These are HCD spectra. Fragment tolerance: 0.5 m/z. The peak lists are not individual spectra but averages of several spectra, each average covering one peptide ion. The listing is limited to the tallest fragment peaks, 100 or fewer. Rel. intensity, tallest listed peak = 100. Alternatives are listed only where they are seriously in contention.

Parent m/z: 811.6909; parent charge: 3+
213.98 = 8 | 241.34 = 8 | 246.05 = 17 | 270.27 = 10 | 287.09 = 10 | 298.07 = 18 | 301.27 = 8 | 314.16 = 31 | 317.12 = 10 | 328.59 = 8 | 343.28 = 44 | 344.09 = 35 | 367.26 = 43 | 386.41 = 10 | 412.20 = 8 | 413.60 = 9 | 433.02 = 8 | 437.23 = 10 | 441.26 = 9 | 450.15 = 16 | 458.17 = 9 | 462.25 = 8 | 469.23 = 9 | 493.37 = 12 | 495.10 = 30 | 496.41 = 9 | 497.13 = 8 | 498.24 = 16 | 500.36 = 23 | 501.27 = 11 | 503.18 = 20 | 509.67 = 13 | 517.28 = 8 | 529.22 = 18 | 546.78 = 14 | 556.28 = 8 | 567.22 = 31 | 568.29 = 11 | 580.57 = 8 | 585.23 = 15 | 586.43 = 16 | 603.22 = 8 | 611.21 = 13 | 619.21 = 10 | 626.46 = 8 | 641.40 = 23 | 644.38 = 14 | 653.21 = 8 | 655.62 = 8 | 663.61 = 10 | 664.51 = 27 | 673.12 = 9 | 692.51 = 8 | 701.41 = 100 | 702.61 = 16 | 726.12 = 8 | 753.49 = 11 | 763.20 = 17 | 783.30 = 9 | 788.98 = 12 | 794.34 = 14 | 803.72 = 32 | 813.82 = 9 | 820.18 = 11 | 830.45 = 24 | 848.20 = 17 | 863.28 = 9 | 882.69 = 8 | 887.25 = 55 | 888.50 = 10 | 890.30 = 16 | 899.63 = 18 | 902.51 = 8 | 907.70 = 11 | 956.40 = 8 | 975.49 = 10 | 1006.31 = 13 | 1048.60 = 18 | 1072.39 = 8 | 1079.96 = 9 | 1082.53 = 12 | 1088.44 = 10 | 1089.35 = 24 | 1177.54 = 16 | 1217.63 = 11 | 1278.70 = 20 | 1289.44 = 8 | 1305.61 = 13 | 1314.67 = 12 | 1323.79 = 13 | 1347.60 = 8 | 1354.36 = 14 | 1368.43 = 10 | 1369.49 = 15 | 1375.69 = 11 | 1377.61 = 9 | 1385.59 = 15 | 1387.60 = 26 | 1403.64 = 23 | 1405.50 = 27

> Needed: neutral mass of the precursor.
It comes to 2432.051 Da, via (m/z − 1.00728) × 3.

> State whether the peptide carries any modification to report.
No modifications to list.

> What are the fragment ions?
343.28 y3, 458.17 y4, 644.38 y6, 701.41 y7, 887.25 y9, 1088.44 y11, 1403.64 y15, 314.16 b3, 441.26 y4-NH3, 626.46 y6-H2O, 367.26 b4-H2O, 664.51 b14-H2O^2, 830.45 y8 or b8

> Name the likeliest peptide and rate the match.
EALAEAMNSIGGNSNSGEGGEDPAR, 0.99

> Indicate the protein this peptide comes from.
Glutamate synthase [NADPH] large chain (gltB, P09831), residues 874 to 898.